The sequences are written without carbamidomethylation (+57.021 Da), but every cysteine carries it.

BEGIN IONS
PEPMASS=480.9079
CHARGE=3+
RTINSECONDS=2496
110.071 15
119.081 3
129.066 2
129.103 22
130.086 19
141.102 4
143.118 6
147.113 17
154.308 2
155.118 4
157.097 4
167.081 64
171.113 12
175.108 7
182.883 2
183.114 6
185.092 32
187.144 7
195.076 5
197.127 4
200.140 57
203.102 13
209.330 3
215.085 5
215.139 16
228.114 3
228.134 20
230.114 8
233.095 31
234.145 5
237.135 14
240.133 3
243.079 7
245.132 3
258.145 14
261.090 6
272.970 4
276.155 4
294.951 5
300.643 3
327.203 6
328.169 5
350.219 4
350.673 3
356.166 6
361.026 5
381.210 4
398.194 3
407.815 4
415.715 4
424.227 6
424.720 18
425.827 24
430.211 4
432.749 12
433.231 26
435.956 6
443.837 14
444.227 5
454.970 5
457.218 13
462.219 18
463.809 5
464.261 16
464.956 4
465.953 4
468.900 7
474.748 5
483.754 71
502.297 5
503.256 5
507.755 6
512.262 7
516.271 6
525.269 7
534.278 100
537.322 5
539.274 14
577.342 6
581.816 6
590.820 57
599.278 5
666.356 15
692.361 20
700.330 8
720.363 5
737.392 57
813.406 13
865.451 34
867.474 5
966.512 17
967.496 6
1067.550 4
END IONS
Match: EMLTTQAERFSK
Conf.: 0.99
Competing matches: none
PTMs: none; Molecular formula: C61H101N17O21S; Calculated monoisotopic mass: 1439.7079 Da; Share of listed intensity explained: 52%; Protein: Myosin regulatory light chain 2, ventricular/cardiac muscle isoform (MYL2, P10916); Position in protein: 121-132; Neutral mass: 1439.702 Da
Interpreted peaks: 147.113: y(1) | 234.145: y(2) | 381.210: y(3) | 666.356: y(5) | 737.392: y(6) | 865.451: y(7) | 433.231: y(7)++ | 483.754: y(8)++ | 1067.550: y(9) | 534.278: y(9)++ | 590.820: y(10)++ | 261.090: b(2) | 129.103: y(1)-H2O | 130.086: y(1)-NH3 | 720.363: y(6)-NH3 | 424.227: y(7)-H2O++ | 424.720: y(7)-NH3++ | 474.748: y(8)-H2O++ | 525.269: y(9)-H2O++ | 581.816: y(10)-H2O++ | 243.079: b(2)-H2O | 356.166: b(3)-H2O | 233.095: a(2) | 175.108: internal TT-CO | 185.092: internal TT-H2O | 187.144: internal LT-CO | 197.127: internal LT-H2O | 203.102: internal TT | 215.139: internal LT | 230.114: internal TQ | 245.132: internal ML

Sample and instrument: Biological source: Homo sapiens. The proteins underwent trypsin digestion. Frag. method: HCD.